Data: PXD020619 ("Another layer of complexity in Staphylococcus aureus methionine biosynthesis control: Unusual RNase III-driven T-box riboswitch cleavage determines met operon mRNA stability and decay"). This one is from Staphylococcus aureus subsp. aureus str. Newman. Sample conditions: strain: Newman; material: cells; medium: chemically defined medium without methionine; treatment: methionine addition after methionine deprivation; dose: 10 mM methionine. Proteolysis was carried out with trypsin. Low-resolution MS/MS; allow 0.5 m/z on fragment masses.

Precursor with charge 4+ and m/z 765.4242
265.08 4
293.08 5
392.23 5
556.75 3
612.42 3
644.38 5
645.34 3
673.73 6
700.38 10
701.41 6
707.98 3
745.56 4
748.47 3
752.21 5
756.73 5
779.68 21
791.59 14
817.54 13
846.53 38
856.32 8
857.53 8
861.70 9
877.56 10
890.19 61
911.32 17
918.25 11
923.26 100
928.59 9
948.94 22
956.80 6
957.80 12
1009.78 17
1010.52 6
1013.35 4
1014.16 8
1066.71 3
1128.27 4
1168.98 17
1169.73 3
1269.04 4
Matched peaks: 707.98 is y13++; 956.80 is y17++; 1168.98 is y21++; 779.68 is y21+++; 817.54 is y22+++ +I; 1269.04 is y23++ +S; 846.53 is y23+++; 890.19 is y24+++ +M; 923.26 is y25+++ +V; 293.08 is b2 +YE; 392.23 is b3 +V; 265.08 is a2
First choice: YEVMSIPTLIVFK[Label:13C(6)15N(2)]DGQPVDK[Label:13C(6)15N(2)]VVGFQPK[Label:13C(6)15N(2)]
Probability: 80%
Other contenders: nothing close
Observed mass: 3057.668 Da